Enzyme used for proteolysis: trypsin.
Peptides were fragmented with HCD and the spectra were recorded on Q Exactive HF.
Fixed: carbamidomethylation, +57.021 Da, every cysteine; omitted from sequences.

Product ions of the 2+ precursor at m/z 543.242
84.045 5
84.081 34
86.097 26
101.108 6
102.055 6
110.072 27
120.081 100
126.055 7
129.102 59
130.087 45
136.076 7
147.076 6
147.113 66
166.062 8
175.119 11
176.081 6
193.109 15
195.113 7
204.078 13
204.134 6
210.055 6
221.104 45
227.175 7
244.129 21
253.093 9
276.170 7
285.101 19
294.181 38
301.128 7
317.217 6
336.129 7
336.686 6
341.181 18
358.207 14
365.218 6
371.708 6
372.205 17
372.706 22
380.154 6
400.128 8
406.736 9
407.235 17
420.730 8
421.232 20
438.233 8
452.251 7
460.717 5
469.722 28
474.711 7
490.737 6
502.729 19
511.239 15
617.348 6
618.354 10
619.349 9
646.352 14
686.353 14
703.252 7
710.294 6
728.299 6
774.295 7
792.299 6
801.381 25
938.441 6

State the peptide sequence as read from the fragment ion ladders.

For precursor m/z 543.242 and charge 2+: neutral mass 1084.469 Da.

y ions, from the C-terminus, starting at water plus a proton (19.018):
y1 147.113: +128.095 = K
y2 294.181: +147.068 = F
y3 365.218: +71.037 = A
y4 452.251: +87.033 = S
y6 686.353: +234.102 = a gap that may be A + Y, or F + S, or H + P (this step gives no order)
y7 801.381: +115.028 = D
y8 938.441: +137.060 = H
Interval from the last y ion to the full peptide (MH+): 147.04 = M(+15.99)

b ladder (N-terminus first), start = proton (1.007):
b2 285.101: +284.094 = a gap that may be H + M(+15.99) (this step gives no order)
b3 400.128: +115.027 = D
b? 792.299: +392.171 = residues not identified by this step
Delta (MH+ - H2O - last b): 275.17 = a gap that may be F + K (this step gives no order)

These singly charged ions give only part of the sequence: M[+15.9949]HD[234.102]SAFK.

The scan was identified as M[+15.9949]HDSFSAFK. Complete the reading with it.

234.102: SF, 234.100 by calculation
Peptide mass: 1084.465 Da (calculated).

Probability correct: 99%
Fragment ions:
mz,ion
84.081,Imm-K-17
101.108,Imm-K
110.072,Imm-H
120.081,Imm-F
129.102,y1-18
130.087,y1-17
147.113,y1
221.104,b2-64
253.093,int HD
276.170,y2-18
285.101,b2
294.181,y2
336.129,b3-64
365.218,y3
400.128,b3
452.251,y4
460.717,y8-18^2
469.722,y8^2
511.239,p-64^2
686.353,y6
703.252,b6-18
728.299,b7-64
774.295,b7-18
792.299,b7
801.381,y7
938.441,y8